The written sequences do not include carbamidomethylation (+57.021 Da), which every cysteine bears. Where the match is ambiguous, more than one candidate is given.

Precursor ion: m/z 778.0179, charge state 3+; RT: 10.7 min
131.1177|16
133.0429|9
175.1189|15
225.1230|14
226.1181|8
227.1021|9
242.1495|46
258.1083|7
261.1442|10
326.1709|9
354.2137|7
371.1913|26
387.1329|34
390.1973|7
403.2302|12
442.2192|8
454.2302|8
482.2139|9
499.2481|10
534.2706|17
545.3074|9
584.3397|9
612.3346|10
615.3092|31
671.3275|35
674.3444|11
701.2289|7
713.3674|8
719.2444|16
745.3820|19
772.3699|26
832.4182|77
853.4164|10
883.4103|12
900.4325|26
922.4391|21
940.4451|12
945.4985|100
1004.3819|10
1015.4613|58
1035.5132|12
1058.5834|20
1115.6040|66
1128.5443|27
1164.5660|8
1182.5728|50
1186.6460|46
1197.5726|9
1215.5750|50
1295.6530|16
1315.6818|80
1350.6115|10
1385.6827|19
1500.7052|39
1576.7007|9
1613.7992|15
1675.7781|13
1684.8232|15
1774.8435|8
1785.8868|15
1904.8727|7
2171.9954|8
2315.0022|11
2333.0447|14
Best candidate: CPECTAIDGLSLDQTHMVER
Estimated confidence: very strong, 99%
PTMs: only the fixed ones; Error: +1.1 ppm; Intensity explained: 35%; Order not fixed by the main ion series: P2-E3, V18-E19
What each peak is: y8 1015.4613, y10 1215.5750, y13 1500.7052, y5 671.3275, b3 387.1329, y9 1128.5443, y7 900.4325, y6 772.3699, y12 1385.6827, y4 534.2706, b6 719.2444, y15 1684.8232, y1 175.1189, y14 1613.7992, y16 1785.8868, y3 403.2302, y7-NH3 883.4103, b9 1004.3819, a1 133.0429, y10-H2O 1197.5726, y19 2171.9954, b6-H2O 701.2289

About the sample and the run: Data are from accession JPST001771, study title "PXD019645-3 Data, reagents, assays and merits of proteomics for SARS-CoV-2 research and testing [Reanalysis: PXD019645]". The sample: material: cells. The protease here was trypsin. The peptides were measured on Orbitrap Fusion Lumos.